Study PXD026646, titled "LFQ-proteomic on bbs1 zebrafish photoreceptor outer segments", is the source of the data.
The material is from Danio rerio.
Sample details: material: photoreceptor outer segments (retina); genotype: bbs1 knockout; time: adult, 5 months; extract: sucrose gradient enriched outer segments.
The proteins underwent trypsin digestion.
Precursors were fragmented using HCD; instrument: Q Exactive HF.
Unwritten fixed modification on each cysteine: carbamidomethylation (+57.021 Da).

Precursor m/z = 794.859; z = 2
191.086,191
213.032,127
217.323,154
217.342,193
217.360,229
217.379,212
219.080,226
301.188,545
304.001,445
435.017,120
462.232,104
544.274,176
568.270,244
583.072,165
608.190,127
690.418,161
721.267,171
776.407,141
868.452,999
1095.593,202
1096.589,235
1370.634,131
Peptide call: M[+15.9949]ADCGGLPQVDQPGK
Conf.: 0.90
Matched intensity: 61% | Bonds covered: 6 of 14 | Neutral mass: 1587.703 Da | Order not shown by the fragments: M1-A2, D3-C4, P8-V10, D11-Q12, P13-K15
Annotated peaks: 868.452 y8 | 301.188 y3 | 568.270 internal PQVDQ | 1096.589 y11 isotope | 219.080 b2 | 1095.593 y11 | 191.086 a2 | 544.274 y5 | 721.267 b7 | 1370.634 y13 | 608.190 b6